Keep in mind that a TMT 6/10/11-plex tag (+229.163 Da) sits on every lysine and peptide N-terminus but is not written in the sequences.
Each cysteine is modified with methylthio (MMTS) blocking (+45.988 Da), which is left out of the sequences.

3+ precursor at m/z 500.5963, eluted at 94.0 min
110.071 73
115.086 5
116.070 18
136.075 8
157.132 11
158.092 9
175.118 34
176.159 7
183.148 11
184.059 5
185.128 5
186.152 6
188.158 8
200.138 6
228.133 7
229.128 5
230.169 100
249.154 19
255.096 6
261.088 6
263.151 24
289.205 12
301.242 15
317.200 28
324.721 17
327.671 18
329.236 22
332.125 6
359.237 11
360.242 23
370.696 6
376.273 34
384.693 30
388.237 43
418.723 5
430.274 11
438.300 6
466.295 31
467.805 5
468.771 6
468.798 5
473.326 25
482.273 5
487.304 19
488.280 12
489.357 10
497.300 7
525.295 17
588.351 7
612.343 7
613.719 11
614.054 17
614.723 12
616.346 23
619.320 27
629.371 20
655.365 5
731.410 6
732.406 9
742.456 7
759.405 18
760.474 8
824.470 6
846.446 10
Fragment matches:
175.12 → y1
359.24 → y3
488.28 → y4
619.32 → y5
732.41 → y6
846.45 → y7
317.20 → b1
388.24 → b2
525.30 → b3
263.15 → b3²⁺
327.67 → b4²⁺
384.69 → b5²⁺
158.09 → y1-NH3
289.21 → a1
360.24 → a2
497.30 → a3
332.13 → internal MEA
110.07 → H immonium
230.17 → whole tag
Potential peptides:
  SAHENLMEAIR	0.99
Elemental formula: C60[13C]4H107N18[15N]O20S
Monoisotopic mass: 1498.7765 Da
Precursor mass error: -6.3 ppm
Intensity explained: 49%
Protein: Leiomodin-2 (Lmod2, A1A5Q0)
Species: Rattus norvegicus
Observed mass: 1498.767 Da
Residues whose order the peaks leave open: A9-I10

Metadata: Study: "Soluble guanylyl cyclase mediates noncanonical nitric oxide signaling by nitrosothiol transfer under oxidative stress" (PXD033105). The study covers Mus musculus and Rattus norvegicus. Digestion protease: trypsin. Instrument of acquisition: Q Exactive HF.